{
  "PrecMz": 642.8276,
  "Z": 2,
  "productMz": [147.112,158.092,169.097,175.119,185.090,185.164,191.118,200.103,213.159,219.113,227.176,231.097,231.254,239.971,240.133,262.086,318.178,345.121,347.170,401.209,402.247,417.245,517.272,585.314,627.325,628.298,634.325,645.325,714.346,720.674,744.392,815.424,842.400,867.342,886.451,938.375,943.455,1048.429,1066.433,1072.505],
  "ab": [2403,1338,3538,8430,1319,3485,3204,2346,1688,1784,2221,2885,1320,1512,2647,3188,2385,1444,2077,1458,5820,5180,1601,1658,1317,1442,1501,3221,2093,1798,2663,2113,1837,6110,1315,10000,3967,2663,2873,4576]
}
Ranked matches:
1. VLETQEQQGPR - 0.99
Modifications: none
Monoisotopic mass: 1283.6470 Da
Precursor mass error: -4.9 ppm
Share of listed intensity explained: 27%
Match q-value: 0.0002
Protein match: Fanconi anemia group G protein (FANCG, O15287)
Protein positions: 103-113
Protein's organism: Homo sapiens
Residues the ladder does not order: V1-L2, Q7-P10
Annotated peaks: 175.119 is y1, 585.314 is y5, 714.346 is y6, 842.400 is y7, 943.455 is y8, 1072.505 is y9, 213.159 is b2, 158.092 is y1-NH3, 185.164 is a2, 634.325 is precursor-NH3^2+

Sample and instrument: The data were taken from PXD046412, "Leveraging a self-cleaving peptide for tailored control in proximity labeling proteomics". The sample was taken from Homo sapiens. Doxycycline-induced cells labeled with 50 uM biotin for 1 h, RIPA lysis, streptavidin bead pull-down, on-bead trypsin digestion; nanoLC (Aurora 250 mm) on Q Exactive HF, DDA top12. The sample: material: cells; extract: streptavidin pull-down of biotinylated proteins. Digested with trypsin. Measurements were performed with Q Exactive HF as the instrument. Multiply charged fragments may be listed at their singly charged m/z, since the data were charge-deconvoluted.